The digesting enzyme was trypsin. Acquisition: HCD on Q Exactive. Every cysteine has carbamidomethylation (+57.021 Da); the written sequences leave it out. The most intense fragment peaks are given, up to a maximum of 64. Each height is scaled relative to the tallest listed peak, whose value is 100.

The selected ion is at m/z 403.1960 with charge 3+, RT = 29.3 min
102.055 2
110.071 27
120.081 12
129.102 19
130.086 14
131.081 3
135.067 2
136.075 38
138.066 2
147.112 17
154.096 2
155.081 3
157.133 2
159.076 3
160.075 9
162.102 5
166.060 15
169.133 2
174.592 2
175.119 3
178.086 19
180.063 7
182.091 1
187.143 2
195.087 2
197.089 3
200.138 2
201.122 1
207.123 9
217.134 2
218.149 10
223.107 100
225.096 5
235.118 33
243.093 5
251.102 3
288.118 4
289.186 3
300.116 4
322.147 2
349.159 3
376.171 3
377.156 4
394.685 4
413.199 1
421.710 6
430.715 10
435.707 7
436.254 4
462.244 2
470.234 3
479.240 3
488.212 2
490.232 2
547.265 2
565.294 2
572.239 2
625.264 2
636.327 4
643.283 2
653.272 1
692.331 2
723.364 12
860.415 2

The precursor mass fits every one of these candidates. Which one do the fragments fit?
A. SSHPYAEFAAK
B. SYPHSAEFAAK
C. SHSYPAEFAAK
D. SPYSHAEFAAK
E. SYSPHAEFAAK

The peptide is SYPHSAEFAAK (B).

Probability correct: 0.99
Annotated peaks: 102.055 [imm(E)], 110.071 [imm(H)], 120.081 [imm(F)], 129.102 [y1-H2O], 130.086 [y1-NH3], 131.081 [int SA-CO], 136.075 [imm(Y)], 147.112 [y1], 159.076 [int SA], 200.138 [y2-H2O], 201.122 [y2-NH3], 207.123 [int PH-CO], 218.149 [y2], 223.107 [a2], 225.096 [int HS], 235.118 [int PH], 251.102 [b2], 288.118 [int SAE], 289.186 [y3], 322.147 [b6++], 421.710 [y8-H2O++], 430.715 [y8++], 436.254 [y4], 470.234 [y9-H2O++], 479.240 [y9++], 565.294 [y5], 572.239 [b5], 625.264 [b6-H2O], 636.327 [y6], 643.283 [b6], 723.364 [y7], 860.415 [y8]